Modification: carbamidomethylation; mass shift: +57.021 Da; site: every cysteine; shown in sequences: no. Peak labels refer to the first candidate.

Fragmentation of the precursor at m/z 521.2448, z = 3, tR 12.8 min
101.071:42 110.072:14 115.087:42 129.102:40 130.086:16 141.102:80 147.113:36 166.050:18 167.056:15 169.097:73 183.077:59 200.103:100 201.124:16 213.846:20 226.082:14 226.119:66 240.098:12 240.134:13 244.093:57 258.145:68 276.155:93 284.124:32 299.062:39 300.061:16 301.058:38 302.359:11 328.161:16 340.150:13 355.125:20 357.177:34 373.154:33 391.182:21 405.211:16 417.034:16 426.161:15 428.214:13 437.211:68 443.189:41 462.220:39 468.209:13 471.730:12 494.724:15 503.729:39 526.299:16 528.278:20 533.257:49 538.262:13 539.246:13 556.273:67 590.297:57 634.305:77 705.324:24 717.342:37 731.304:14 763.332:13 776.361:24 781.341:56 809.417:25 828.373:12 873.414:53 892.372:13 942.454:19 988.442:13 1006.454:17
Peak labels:
ion	m/z
y1	147.11
y2	276.16
y3	391.18
y4	462.22
y5	533.26
y6	634.31
y7	781.34
y9	1006.45
y9 2+	503.73
b2	200.10
b3	328.16
b4	443.19
b5	556.27
y1-H2O	129.10
y1-NH3	130.09
y2-H2O	258.15
y7-CH4SO	717.34
y7-H2O	763.33
y8-NH3	892.37
y9-CH4SO	942.45
y9-H2O	988.44
y9-CH4SO 2+	471.73
y9-H2O 2+	494.72
b2-NH3	183.08
b4-NH3	426.16
b5-H2O	538.26
b5-NH3	539.25
a5	528.28
internal-PQ	226.12
internal-QD	244.09
internal-QDL	357.18
internal-PQM[Oxidation]	373.15
Imm-Q	101.07
Potential peptides: {"AQQDLPQM[Oxidation]TAADEK": "very strong"}
Modified residues: oxidation on M8 | Monoisotopic mass: 1560.7090 Da | Error: +2.3 ppm | Share of listed intensity explained: 60% | Backbone bonds with an ion: 11 of 13 | Observed mass: 1560.713 Da | Stretches of unproven order: A1-Q2, P6-Q7

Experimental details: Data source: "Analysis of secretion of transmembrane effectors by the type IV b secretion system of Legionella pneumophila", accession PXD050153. The sample analysed here came from Legionella pneumophila. Proteins were digested with trypsin. Mass spectrometer Q Exactive, fragmentation HCD.